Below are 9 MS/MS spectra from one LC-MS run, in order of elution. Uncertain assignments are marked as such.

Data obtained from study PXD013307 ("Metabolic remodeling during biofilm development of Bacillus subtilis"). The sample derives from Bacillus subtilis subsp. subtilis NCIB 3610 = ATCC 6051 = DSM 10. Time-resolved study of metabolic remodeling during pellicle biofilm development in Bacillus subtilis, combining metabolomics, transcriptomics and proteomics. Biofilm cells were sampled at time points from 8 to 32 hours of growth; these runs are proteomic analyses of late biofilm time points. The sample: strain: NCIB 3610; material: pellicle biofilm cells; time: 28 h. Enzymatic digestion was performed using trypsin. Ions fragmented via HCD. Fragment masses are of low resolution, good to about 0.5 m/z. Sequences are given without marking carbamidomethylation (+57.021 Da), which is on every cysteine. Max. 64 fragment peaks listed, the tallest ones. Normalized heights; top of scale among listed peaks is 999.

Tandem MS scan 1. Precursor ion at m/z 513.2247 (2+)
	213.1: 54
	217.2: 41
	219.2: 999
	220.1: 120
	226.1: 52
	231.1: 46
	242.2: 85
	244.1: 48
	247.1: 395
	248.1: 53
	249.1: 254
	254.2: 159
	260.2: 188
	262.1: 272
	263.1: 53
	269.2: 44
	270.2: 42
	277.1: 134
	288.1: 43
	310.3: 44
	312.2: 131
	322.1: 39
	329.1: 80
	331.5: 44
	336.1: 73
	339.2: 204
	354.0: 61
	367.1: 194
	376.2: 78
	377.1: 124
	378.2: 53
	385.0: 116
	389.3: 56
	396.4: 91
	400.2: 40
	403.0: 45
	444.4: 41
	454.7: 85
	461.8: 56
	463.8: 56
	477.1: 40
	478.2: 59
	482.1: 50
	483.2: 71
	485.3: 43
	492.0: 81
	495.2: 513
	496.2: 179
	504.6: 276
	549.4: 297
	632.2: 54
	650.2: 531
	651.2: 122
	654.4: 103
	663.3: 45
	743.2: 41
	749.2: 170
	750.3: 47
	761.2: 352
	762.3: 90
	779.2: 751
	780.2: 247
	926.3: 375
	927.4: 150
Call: VFETGDDDK (confident, 99%)
Formula: C43H64N10O19 | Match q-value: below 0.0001 | Measured neutral mass: 1024.435 Da
Interpreted peaks:
y2	262.1
y3	377.1
y6	650.2
y7	779.2
y8	926.3
y8^2	463.8
b2	247.1
b3	376.2
b4	477.1
y2-H2O	244.1
a2	219.2
y6 M+1	651.2
y7 M+1	780.2
y8 M+1	927.4

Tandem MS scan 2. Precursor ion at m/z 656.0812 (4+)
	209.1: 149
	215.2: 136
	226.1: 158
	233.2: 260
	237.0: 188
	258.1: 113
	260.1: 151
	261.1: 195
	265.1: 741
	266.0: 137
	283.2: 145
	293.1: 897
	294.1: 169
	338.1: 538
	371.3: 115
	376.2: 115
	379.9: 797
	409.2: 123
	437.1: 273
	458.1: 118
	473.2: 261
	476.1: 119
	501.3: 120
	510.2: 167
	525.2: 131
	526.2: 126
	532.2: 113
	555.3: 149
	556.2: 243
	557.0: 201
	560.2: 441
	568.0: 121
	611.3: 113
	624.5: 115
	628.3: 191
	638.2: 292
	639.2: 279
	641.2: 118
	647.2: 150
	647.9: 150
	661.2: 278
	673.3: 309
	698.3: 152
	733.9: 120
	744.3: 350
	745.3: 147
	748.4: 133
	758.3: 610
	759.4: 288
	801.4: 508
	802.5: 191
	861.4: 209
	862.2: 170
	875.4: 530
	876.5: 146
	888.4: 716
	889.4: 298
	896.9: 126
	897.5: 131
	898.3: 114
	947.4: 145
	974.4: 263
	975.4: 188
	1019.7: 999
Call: LTMYYSHEDRVVIGGAAPGQSELK (confident, 99%)
Formula: C115H181N31O37S | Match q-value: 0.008 | Measured neutral mass: 2620.296 Da
Interpreted peaks:
y2	260.1
y4	476.1
y6	661.2
y7	758.3
b2	215.2
b11^2	698.3
b15^2	861.4
b16^2	896.9
b19^3	673.3
y7 M+1	759.4

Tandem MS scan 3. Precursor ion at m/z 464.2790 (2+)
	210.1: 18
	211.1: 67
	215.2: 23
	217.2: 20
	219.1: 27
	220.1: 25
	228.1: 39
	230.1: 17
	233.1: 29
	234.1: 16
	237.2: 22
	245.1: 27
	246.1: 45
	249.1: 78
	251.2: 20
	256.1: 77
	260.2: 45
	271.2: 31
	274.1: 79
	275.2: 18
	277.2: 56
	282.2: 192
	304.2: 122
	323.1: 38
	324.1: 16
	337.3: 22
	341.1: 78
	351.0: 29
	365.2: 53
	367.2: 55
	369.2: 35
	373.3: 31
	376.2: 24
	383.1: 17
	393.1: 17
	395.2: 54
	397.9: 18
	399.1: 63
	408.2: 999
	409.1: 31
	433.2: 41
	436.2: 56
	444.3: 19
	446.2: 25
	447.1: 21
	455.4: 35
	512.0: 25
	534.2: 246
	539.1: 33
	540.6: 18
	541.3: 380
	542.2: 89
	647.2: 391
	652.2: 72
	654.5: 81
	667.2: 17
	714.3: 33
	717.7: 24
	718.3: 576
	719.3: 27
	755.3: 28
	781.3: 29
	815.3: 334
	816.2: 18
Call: DGTIPALLK (probable, 90%)
Formula: C42H74N10O13 | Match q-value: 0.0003 | Measured neutral mass: 926.543 Da
Interpreted peaks:
y2	260.2
y3	373.3
y5	541.3
y6	654.5
b3	274.1
b8	781.3
b3-H2O	256.1
b4-H2O	369.2
a3	246.1
y5 M+1	542.2

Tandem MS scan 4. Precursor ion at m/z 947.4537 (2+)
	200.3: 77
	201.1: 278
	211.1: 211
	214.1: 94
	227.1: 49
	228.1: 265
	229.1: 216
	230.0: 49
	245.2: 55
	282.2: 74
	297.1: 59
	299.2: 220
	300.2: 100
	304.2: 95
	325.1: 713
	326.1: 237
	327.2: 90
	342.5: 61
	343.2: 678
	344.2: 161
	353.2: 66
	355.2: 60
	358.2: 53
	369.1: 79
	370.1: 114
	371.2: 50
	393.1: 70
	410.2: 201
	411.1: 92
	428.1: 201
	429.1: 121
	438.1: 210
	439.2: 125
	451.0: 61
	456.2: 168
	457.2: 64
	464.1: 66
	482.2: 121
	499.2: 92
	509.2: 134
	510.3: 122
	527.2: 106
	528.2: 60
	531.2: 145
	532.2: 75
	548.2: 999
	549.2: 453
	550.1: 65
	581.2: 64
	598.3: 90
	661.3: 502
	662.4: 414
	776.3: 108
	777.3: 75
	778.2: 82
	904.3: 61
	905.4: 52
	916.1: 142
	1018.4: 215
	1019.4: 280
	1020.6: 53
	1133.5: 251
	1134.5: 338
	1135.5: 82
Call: EVNLAAYDNQDLPFER (confident, 99%)
Formula: C83H124N22O29 | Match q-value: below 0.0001 | Measured neutral mass: 1892.893 Da
Interpreted peaks:
y2	304.2
y4	548.2
y5	661.3
y6	776.3
y7	904.3
y8	1018.4
y9	1133.5
b2	229.1
b3	343.2
b4	456.2
b5	527.2
b6	598.3
y4-NH3	531.2
b2-H2O	211.1
b3-H2O	325.1
b4-H2O	438.1
b5-H2O	509.2
b6-NH3	581.2
a2	201.1
a5	499.2
b4 M+1	457.2
y4 M+1	549.2

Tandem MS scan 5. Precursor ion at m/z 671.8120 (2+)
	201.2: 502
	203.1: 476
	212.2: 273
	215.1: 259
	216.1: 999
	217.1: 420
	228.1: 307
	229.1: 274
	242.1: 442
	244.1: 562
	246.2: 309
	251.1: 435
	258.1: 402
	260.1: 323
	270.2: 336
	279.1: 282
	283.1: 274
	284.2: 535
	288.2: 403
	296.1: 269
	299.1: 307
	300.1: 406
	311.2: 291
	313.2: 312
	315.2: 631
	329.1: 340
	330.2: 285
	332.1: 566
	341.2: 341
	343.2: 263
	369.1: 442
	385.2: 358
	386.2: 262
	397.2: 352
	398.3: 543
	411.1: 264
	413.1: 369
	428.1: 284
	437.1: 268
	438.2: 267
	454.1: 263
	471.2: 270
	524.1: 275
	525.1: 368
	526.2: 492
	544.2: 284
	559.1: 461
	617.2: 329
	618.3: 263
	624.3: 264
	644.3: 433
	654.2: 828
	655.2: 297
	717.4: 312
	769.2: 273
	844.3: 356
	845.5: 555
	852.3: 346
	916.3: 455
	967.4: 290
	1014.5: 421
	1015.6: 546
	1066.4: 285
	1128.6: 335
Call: GGEAIMM(+15.99)LSFDR (likely, 80%) or GGEAIM(+15.99)MLSFDR (unlikely, 10%)
Measured neutral mass: 1341.609 Da
Interpreted peaks under the best match:
y3	437.1
y4	524.1
b3	244.1
b4	315.2
b5	428.1
b6	559.1
a3	216.1

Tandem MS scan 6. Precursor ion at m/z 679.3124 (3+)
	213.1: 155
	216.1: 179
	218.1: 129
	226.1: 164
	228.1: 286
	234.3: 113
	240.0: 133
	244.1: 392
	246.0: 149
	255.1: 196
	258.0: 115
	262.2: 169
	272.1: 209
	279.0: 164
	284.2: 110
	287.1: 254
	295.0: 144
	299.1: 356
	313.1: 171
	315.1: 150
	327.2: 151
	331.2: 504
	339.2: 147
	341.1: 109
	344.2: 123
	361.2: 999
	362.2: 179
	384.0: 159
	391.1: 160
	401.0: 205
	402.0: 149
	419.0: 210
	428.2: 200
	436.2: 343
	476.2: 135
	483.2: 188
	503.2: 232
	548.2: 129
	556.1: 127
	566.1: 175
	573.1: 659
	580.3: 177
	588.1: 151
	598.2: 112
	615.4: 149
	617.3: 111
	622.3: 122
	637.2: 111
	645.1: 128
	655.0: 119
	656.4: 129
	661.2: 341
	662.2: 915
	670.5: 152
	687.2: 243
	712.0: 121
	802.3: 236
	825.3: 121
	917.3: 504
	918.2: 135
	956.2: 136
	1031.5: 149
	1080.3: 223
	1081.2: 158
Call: GIIGQEINMYDDNPDWR (confident, 99%)
Formula: C88H130N24O30S | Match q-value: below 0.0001 | Measured neutral mass: 2034.915 Da
Interpreted peaks:
y2	361.2
y3	476.2
y4	573.1
y4^2	287.1
y5	687.2
y6	802.3
y7	917.3
y8	1080.3
b3	284.2
b4	341.1
b6	598.2
b6-H2O	580.3
y2 M+1	362.2
y7 M+1	918.2
y8 M+1	1081.2

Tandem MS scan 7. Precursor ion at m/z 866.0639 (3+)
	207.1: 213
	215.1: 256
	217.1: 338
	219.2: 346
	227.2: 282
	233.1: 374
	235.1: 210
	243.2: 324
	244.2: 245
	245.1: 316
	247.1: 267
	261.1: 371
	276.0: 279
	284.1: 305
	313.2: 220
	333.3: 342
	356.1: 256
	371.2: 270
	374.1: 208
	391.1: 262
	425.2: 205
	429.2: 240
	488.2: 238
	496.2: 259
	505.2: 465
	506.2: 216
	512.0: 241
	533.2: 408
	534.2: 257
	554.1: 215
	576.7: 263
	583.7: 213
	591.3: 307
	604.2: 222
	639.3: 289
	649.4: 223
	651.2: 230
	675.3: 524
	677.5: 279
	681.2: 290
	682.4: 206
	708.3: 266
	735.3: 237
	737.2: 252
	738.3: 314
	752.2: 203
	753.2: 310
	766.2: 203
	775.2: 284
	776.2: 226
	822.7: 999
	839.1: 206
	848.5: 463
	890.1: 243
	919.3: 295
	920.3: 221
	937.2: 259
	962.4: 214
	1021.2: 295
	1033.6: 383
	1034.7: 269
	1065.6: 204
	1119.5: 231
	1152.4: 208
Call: IPYFQDGSIMSFDCLFAVNDEK (probable, 90%)
Formula: C117H170N26O37S2 | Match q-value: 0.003 | Measured neutral mass: 2595.170 Da
Interpreted peaks:
y2	276.0
y3	391.1
y4	505.2
y5	604.2
y6	675.3
b5	649.4
y4-NH3	488.2
b3-H2O	356.1
b3 or y3-NH3	374.1

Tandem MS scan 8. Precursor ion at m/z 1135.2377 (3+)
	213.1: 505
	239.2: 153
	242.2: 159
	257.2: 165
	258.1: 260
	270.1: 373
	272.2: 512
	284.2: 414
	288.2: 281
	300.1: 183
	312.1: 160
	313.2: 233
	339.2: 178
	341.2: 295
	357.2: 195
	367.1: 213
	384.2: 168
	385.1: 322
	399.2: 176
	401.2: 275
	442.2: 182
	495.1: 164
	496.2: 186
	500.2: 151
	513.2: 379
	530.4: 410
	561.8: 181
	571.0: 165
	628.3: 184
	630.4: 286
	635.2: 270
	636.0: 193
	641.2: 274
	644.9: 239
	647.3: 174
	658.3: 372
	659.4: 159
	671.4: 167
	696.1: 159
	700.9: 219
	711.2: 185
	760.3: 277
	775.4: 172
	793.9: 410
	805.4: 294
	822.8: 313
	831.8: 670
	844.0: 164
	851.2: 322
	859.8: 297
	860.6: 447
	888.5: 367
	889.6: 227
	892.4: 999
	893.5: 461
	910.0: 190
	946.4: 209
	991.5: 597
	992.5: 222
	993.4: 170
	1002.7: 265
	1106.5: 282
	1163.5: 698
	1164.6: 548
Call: EAALQKPDWTFLWVGPDATNGDVSFQELLR (confident, 99%)
Formula: C156H231N39O47 | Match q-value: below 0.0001 | Measured neutral mass: 3402.691 Da
Interpreted peaks:
y2	288.2
y3	401.2
y4	530.4
y5	658.3
y6	805.4
y7	892.4
y8	991.5
y9	1106.5
y10	1163.5
y15^2	831.8
y16^2	859.8
y18^2	1002.7
b3	272.2
b4	385.1
b5	513.2
b6	641.2
b10^2	571.0
b12^2	700.9
b13^2	793.9
y2-H2O	270.1
b4-H2O	367.1
b5-H2O	495.1
b5-NH3 or y8^2	496.2
y5 M+1	659.4
y7 M+1	893.5
y8 M+1	992.5
y10 M+1	1164.6

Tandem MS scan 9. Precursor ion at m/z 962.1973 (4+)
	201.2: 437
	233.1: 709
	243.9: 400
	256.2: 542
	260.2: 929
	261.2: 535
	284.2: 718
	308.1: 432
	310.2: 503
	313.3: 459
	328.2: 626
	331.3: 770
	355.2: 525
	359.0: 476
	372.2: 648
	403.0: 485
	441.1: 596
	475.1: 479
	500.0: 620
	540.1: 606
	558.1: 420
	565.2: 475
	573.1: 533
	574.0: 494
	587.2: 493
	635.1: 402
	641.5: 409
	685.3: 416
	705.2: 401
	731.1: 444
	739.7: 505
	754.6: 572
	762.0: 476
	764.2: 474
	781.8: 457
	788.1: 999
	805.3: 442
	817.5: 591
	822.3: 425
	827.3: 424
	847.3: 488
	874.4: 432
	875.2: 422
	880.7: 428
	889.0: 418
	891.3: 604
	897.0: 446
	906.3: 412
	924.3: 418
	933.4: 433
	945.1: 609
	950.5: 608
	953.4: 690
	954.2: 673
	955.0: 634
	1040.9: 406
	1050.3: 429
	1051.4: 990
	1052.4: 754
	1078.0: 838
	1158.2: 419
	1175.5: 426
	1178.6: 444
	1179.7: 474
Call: GQWSVFCFYPADFSFVCPTELEDLQEQYAALK (probable, 90%)
Formula: C178H249N39O53S2 | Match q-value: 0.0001 | Measured neutral mass: 3844.760 Da
Interpreted peaks:
y2	260.2
y3	331.3
y5	565.2
y7	822.3
y8	950.5
y10	1178.6
y18^2	1078.0
b3	372.2
b6	705.2
b9	1175.5
b17^2	1050.3
y3-H2O	313.3